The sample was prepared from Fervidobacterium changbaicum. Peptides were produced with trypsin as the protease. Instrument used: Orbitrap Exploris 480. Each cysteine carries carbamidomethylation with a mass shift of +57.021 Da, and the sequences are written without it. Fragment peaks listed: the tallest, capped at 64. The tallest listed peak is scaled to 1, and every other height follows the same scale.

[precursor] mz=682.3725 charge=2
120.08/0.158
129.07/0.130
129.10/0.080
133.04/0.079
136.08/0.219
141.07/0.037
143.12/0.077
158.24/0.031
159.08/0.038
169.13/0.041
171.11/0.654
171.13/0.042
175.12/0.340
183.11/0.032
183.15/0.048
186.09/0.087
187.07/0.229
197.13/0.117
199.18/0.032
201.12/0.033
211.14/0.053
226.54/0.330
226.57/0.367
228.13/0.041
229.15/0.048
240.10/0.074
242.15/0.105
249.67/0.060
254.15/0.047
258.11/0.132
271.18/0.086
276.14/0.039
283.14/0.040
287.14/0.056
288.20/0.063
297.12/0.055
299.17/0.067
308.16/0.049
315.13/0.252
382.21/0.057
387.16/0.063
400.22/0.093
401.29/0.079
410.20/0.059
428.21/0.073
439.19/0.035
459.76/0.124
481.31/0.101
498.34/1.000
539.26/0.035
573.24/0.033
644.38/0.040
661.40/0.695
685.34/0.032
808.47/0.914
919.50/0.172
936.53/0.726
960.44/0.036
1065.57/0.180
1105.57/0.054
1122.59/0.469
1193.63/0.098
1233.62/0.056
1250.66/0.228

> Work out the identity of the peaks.
175.12	y1
288.20	y2
401.29	y3
498.34	y4
661.40	y5
808.47	y6
936.53	y7
1065.57	y8
1122.59	y9
1193.63	y10
1250.66	y11
171.11	b2
242.15	b3
299.17	b4
428.21	b5
271.18	y2-NH3
481.31	y4-NH3
644.38	y5-NH3
919.50	y7-NH3
1105.57	y9-NH3
1233.62	y11-NH3
410.20	b5-H2O
143.12	a2
400.22	a5
129.07	internal-GA
159.08	internal-GE-CO
183.15	internal-PL-CO
186.09	internal-GAG
187.07	internal-GE
211.14	internal-PL
240.10	internal-EQ-H2O
258.11	internal-EQ
297.12	internal-GEQ-H2O
315.13	internal-GEQ
439.19	internal-QFY
120.08	immonium F
136.08	immonium Y

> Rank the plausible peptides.
LGAGEQFYPLLR
Confidence: very high